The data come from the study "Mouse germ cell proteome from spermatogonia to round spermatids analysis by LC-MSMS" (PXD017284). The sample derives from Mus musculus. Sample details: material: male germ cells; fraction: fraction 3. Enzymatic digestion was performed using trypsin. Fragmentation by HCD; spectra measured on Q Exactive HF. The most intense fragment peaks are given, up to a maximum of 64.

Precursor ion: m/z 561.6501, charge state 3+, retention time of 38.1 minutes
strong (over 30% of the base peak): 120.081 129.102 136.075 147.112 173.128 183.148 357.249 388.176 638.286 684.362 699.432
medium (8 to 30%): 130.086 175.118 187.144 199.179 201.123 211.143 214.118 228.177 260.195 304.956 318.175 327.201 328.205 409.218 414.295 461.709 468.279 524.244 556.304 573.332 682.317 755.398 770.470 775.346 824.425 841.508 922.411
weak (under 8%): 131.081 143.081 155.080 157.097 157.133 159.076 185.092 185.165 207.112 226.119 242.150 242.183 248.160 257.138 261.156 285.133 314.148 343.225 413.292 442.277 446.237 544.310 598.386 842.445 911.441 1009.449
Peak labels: y1+ +K = 147.11, y2+ +L = 260.20, y3+ +P = 357.25, y5+ +LQ = 598.39, y6+ +T = 699.43, y7+ +A = 770.47, y8+ +A = 841.51, b2+ +KL = 242.18, b6+ = 556.30, b7+ +Q = 684.36, b8+ +A = 755.40, y1-H2O+ = 129.10, y1-NH3+ = 130.09, y4-NH3+ = 468.28, b9-H2O+ = 824.43
Candidates, best first:
1. KLAEGGQASAATLQPLK	0.99
Mods: none | Calculated mass: 1681.9363 Da | Precursor mass error: -4.6 ppm | Matched intensity: 35% | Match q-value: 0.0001
Likely also present: LSFHNDSFR (2+), giving y1+ = 175.12, b2+ = 201.12, y3+ = 409.22, y4+ = 524.24, y5+ = 638.29, y6+ = 775.35, y7+ = 922.41